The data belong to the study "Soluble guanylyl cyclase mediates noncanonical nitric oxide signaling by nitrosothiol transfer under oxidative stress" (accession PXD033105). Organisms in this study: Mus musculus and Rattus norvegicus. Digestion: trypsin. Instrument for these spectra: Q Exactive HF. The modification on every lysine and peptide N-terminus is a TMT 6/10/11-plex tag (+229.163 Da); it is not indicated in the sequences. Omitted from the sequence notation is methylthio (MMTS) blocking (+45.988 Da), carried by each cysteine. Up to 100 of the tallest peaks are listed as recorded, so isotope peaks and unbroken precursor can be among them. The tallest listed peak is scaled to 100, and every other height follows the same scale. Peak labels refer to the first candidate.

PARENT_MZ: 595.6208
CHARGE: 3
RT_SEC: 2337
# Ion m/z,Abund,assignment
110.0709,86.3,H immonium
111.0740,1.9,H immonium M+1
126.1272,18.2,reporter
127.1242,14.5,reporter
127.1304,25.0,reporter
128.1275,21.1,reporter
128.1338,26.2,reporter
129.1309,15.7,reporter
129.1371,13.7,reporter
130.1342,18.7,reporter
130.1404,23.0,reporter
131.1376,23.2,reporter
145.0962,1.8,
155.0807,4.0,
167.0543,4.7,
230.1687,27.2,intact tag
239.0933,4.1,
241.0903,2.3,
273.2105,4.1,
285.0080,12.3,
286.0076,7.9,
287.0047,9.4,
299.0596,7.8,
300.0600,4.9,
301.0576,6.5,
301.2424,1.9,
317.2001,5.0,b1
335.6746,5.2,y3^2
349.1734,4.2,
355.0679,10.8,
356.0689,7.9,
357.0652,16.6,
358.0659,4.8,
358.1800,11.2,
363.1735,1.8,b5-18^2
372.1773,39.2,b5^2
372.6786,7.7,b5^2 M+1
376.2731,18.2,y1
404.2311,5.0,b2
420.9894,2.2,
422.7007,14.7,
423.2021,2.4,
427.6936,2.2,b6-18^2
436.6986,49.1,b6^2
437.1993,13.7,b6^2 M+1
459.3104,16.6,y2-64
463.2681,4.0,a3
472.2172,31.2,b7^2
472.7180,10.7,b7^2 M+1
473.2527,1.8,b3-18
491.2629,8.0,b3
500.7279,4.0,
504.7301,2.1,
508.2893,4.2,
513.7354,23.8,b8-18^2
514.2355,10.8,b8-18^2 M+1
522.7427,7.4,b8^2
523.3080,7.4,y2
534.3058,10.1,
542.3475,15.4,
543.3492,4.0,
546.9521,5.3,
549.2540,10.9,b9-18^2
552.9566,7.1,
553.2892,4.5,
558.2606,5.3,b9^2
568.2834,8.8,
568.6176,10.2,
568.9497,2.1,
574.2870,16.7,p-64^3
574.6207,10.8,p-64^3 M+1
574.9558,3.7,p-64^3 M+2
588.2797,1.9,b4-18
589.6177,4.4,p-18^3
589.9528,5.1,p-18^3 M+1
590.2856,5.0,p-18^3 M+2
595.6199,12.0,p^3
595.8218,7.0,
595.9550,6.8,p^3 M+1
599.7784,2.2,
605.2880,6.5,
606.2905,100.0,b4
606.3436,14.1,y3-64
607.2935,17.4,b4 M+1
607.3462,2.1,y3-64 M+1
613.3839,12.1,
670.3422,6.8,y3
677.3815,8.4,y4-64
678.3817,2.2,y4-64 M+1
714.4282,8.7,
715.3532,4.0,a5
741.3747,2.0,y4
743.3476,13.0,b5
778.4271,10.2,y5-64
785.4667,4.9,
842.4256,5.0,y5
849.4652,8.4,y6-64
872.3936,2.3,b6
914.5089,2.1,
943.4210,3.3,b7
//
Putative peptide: SSSDHEATAM[+15.9949]M[+15.9949]K
Conf.: confident, 99%
Chemical formula: C66[13C]8H123N17[15N]2O27S2
Calculated mass: 1783.8486 Da
Bonds covered: 11 of 11
Neutral mass: 1783.841 Da
Order not fixed by the main ion series: none